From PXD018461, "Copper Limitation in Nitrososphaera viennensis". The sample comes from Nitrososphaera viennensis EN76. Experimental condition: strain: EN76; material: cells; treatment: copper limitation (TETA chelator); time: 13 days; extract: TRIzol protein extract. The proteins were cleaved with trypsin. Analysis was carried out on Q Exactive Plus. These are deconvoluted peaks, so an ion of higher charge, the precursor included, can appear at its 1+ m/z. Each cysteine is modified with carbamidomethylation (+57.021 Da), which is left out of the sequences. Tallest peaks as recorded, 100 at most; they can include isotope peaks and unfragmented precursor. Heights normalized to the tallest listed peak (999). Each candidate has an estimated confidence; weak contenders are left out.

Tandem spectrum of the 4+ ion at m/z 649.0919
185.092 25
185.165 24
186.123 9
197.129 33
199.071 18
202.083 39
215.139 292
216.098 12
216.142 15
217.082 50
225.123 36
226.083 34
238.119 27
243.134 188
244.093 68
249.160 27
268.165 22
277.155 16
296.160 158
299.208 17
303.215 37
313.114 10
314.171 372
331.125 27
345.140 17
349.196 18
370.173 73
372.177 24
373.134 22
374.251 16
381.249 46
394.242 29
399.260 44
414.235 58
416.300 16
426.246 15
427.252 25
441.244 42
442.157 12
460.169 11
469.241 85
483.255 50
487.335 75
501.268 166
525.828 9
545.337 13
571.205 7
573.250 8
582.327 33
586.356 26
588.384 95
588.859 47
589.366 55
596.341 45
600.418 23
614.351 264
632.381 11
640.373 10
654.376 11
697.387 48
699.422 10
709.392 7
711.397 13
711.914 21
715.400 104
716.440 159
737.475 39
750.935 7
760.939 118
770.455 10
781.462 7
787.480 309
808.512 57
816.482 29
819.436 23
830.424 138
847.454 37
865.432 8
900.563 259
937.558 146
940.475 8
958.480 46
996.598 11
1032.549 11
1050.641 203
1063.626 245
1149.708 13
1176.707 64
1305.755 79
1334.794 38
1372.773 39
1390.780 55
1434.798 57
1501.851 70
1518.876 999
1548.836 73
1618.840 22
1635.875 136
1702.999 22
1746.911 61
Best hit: KGIDSLTDQSNEELYLAQTALRK [0.99]
Molecular formula: C111H185N31O40
Intensity explained: 55%
Backbone bonds with an ion: 20 of 22
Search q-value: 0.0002
From protein: Roadblock/LAMTOR2 domain-containing protein (NVIE_023410, A0A060HN49)
Neutral mass: 2592.338 Da
Order not shown by the fragments: K1-G2, R22-K23
Ion assignments: 186.123 (b2+), 197.129 (internal LT-H2O), 199.071 (internal TD-H2O), 202.083 (internal SN), 215.139 (internal LT), 216.098 (internal QS), 216.142 (internal LT 13C), 217.082 (internal TD), 225.123 (internal EL-H2O), 243.134 (internal EL), 244.093 (internal DQ), 249.160 (internal LY-CO), 277.155 (internal LY), 299.208 (b3+), 303.215 (y2+), 313.114 (internal DQS-H2O), 331.125 (internal DQS), 345.140 (internal TDQ), 349.196 (b7-H2O++), 372.177 (internal EEL), 373.134 (internal NEE), 394.242 (y7++), 414.235 (b4+), 416.300 (y3+), 460.169 (internal SNEE), 483.255 (b5-H2O+), 487.335 (y4+), 501.268 (b5+), 586.356 (a6+), 588.384 (y5+), 588.859 (y10++), 589.366 (y10++ 13C), 596.341 (b6-H2O+), 614.351 (b6+), 697.387 (b7-H2O+), 699.422 (y6-NH3+), 709.392 (y12-NH3++), 715.400 (b7+), 716.440 (y6+), 770.455 (y7-NH3+), 787.480 (y7+), 830.424 (b8+), 900.563 (y8+), 940.475 (b9-H2O+), 958.480 (b9+), 1063.626 (y9+), 1176.707 (y10+), 1305.755 (y11+), 1434.798 (y12+), 1548.836 (y13+), 1618.840 (y14-NH3+), 1635.875 (y14+), 1746.911 (y15-NH3+)